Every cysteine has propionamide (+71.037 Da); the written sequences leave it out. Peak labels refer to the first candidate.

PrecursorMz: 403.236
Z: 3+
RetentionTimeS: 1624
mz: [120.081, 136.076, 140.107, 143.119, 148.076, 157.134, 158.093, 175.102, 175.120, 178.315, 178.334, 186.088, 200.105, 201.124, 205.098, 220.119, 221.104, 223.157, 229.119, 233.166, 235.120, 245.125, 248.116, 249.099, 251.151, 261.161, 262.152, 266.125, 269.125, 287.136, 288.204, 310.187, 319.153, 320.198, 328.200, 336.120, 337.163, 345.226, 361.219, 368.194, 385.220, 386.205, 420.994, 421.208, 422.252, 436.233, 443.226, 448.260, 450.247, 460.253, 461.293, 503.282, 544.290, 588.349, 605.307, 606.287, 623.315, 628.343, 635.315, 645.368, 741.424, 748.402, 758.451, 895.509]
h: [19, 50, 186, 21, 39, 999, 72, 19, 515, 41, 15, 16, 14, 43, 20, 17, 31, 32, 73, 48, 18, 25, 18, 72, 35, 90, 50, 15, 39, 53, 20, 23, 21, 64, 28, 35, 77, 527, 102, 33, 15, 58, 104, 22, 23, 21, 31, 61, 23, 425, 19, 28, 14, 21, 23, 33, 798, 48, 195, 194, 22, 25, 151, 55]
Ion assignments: 175.120 y1, 262.152 y2, 361.219 y3, 588.349 y5, 645.368 y6, 758.451 y7, 895.509 y8, 448.260 y8^2+, 450.247 b4, 748.402 b7, 158.093 y1-NH3, 245.125 y2-NH3, 628.343 y6-NH3, 741.424 y7-NH3, 503.282 y9-H2O^2+, 157.134 a2, 422.252 a4, 337.163 int AQH, 436.233 int QHLG
Call: LAQHLGQVVSR
Certainty: almost certain
Other contenders: n/a
Bond coverage: 8 of 10
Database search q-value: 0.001
Observed mass: 1206.686 Da
Stretches of unproven order: L1-Q3

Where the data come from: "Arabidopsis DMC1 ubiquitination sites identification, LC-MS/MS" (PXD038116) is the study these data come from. Conditions of this sample: organism: Arabidopsis thaliana; material: recombinant DMC1 protein purified from Escherichia coli; treatment: in vitro ubiquitination assay. Protease for the digest: trypsin. Spectra were acquired on Orbitrap Fusion Lumos.